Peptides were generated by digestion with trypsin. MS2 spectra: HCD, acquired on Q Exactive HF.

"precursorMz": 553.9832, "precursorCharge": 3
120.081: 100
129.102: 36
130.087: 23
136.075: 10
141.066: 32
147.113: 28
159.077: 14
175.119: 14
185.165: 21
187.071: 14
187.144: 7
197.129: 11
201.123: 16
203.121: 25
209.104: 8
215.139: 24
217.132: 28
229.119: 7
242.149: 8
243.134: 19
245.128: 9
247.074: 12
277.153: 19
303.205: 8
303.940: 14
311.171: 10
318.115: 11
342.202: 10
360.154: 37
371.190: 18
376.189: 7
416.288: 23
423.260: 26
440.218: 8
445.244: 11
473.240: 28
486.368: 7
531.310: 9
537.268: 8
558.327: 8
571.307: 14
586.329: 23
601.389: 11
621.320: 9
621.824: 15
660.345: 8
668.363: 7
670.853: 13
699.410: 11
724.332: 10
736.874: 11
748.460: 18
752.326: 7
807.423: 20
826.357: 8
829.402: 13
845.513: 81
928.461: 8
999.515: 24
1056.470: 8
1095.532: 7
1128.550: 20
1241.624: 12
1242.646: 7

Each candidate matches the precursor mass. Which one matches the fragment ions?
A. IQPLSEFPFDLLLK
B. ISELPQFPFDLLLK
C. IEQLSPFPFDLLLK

IEQLSPFPFDLLLK (C). Matches (b and y ions) = 9 for A, 9 for B and 11 for C.

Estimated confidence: 0.99
Peak assignments:
* 120.081 = Imm-F
* 129.102 = y1-H2O
* 130.087 = y1-NH3
* 147.113 = y1
* 187.144 = y3²⁺
* 215.139 = a2
* 243.134 = b2
* 342.202 = DLL internal
* 360.154 = PFD internal
* 371.190 = b3
* 376.189 = FDL internal
* 423.260 = y7²⁺
* 445.244 = LSPF internal
* 473.240 = PFDL internal
* 486.368 = y4
* 571.307 = b5
* 601.389 = y5
* 668.363 = b6
* 699.410 = PFDLLL internal
* 748.460 = y6
* 845.513 = y7